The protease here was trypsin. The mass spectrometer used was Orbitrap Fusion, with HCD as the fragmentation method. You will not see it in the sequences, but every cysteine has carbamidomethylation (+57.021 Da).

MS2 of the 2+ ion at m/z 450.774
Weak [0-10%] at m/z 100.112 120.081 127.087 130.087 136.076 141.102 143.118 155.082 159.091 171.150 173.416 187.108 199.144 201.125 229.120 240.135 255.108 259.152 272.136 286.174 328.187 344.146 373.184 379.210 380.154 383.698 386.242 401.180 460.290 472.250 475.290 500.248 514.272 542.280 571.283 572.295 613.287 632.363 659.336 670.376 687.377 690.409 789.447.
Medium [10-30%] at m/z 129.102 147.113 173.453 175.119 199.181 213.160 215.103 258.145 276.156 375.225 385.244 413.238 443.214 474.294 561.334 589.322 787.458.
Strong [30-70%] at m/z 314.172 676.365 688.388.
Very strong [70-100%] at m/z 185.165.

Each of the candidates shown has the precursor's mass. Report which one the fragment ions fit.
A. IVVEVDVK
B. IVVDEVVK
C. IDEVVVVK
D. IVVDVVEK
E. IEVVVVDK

IVVDVVEK, listed as D.

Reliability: 99%
Identified fragments: y1-H2O = 129.102, y1-NH3 = 130.087, y1 = 147.113, int VV-CO = 171.150, a2 = 185.165, int VD-CO = 187.108, int VV = 199.144, int VE-CO = 201.125, b2 = 213.160, int VD = 215.103, int VE = 229.120, y2-H2O = 258.145, y2 = 276.156, int VVD = 314.172, int VVE = 328.187, y3 = 375.225, int VVDV = 413.238, int DVVE = 443.214, y4 = 474.294, y5-NH3 = 572.295, y5 = 589.322, y6-H2O = 670.376, y6 = 688.388, y7 = 787.458